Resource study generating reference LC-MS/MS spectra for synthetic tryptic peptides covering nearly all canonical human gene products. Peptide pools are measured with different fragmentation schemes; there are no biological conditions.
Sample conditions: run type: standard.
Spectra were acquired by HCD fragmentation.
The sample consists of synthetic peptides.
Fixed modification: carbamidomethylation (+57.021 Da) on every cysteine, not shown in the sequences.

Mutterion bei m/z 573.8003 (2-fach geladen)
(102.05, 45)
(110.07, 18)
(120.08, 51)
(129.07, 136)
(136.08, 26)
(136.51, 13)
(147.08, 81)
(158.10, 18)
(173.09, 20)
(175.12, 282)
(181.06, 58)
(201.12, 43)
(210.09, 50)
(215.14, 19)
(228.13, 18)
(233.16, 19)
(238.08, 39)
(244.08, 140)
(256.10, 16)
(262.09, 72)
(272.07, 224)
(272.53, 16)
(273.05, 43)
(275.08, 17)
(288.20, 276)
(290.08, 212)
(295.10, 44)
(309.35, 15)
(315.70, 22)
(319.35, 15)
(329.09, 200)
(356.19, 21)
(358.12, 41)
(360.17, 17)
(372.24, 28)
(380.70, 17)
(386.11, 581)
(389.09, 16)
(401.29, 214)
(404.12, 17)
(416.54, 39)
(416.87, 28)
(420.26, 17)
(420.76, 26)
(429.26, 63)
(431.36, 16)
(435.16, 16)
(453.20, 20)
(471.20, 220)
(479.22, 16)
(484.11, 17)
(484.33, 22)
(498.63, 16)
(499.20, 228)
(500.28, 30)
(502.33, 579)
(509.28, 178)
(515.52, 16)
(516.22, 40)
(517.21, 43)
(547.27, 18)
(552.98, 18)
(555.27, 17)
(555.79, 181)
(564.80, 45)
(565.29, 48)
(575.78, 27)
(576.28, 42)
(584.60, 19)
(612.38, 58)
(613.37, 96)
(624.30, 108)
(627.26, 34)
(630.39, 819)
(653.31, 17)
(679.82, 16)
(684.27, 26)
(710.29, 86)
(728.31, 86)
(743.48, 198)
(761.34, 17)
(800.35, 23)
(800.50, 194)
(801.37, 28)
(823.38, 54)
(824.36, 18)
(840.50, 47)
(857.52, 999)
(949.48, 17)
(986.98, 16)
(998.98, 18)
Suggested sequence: ECGGLQTLLR
Estimated confidence: very strong
Modifications: only the fixed ones
Chemical formula: C47H83N15O16S
Precursor mass error: -0.2 ppm
Explained intensity: 73%
Bond coverage: 9 of 9
Neutral mass: 1145.586 Da
Ion assignments: 175.12 is y1 | 288.20 is y2 | 401.29 is y3 | 502.33 is y4 | 630.39 is y5 | 315.70 is y5++ | 743.48 is y6 | 372.24 is y6++ | 800.50 is y7 | 857.52 is y8 | 429.26 is y8++ | 509.28 is y9++ | 290.08 is b2 | 404.12 is b4 | 517.21 is b5 | 484.33 is y4-H2O | 612.38 is y5-H2O | 613.37 is y5-NH3 | 840.50 is y8-NH3 | 420.26 is y8-H2O++ | 500.28 is y9-H2O++ | 272.07 is b2-H2O | 329.09 is b3-H2O | 386.11 is b4-H2O | 499.20 is b5-H2O | 627.26 is b6-H2O | 728.31 is b7-H2O | 102.05 is a1 | 262.09 is a2 | 564.80 is p-H2O++ | 565.29 is p-NH3++ | 215.14 is int TL | 228.13 is int GGL | 275.08 is int CGG | 356.19 is int GGLQ